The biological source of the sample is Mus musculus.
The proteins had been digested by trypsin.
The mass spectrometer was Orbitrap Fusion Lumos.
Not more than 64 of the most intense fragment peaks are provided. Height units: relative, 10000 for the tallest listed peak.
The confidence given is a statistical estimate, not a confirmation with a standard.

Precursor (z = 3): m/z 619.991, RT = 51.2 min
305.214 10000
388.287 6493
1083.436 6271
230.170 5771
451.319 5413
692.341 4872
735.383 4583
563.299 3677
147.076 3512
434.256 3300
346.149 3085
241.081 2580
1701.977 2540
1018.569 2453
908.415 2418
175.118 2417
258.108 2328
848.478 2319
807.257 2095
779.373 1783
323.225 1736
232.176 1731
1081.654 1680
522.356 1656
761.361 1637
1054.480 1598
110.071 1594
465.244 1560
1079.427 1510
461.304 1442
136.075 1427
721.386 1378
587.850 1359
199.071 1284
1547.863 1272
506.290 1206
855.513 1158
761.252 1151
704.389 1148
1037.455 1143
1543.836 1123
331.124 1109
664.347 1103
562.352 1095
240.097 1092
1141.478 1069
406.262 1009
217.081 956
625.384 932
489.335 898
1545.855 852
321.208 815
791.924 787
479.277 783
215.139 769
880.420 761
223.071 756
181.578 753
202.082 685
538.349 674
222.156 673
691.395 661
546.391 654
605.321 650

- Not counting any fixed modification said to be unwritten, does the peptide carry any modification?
  Yes, as follows: a TMTpro tag on the N-terminus and a TMTpro tag on K7.

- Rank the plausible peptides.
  {"[TMTpro]-EEESEEK[TMTpro]LEQ": "99%"}

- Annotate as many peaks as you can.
  y1: 147.076
b1: 434.256
b2: 563.299
b3: 692.341
b4: 779.373
b5: 908.415
b6: 1037.455
b7^2: 735.383
b8^2: 791.924
y2-H2O: 258.108
b4-H2O: 761.361
a1: 406.262
a3: 664.347
a5: 880.420
int(EEK[TMTpro]): 691.395
cleaved tag: 305.214

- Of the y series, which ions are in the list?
  y1.

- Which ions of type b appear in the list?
  b1, b2, b3, b4, b5, b6, b7 and b8.